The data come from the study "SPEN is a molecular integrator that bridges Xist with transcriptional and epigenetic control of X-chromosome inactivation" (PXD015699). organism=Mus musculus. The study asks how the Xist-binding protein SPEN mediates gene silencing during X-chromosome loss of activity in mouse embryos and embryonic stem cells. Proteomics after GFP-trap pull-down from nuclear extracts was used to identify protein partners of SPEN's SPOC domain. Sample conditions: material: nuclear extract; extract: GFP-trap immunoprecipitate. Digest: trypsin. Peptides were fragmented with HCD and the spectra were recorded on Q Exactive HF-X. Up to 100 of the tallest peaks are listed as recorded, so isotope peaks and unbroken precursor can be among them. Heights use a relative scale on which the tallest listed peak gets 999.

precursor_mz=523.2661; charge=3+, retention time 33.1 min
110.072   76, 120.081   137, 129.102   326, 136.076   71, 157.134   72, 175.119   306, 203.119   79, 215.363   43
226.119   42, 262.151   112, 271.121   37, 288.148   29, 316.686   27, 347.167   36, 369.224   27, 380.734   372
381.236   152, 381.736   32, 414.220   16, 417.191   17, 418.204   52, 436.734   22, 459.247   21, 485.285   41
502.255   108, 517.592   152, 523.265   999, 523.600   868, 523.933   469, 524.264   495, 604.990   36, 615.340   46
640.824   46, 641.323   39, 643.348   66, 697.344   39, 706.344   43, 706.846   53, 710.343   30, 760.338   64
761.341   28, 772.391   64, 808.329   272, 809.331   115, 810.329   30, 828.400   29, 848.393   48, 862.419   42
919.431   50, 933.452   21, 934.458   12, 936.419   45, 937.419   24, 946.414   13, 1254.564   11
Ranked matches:
  MREEFDKIGMRR | 90%
Formula: C65H110N22O19S2
Calculated mass: 1566.7759 Da
Precursor mass error: +0.4 ppm
Cleavages seen: 5 of 11
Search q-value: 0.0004
Protein: Cleavage and polyadenylation specificity factor subunit 5 (Nudt21, Q9CQF3)
Taxon: Mus musculus
Precursor neutral mass: 1566.776 Da
Peak assignments:
175.119  y1
316.686  y5++
380.734  y6++
640.824  y10++
288.148  b2
417.191  b3
808.329  b6
936.419  b7
697.344  b11++
502.255  y4-NH3
615.340  y5-NH3
271.121  b2-NH3
517.592  prec-NH3+++
523.265  prec+++
120.081  imm(F)
381.236  y6++ iso1
381.736  y6++ iso2
523.600  prec+++ iso1
523.933  prec+++ iso2
524.264  prec+++ iso3
641.323  y10++ iso1
809.331  b6 iso1
810.329  b6 iso2
937.419  b7 iso1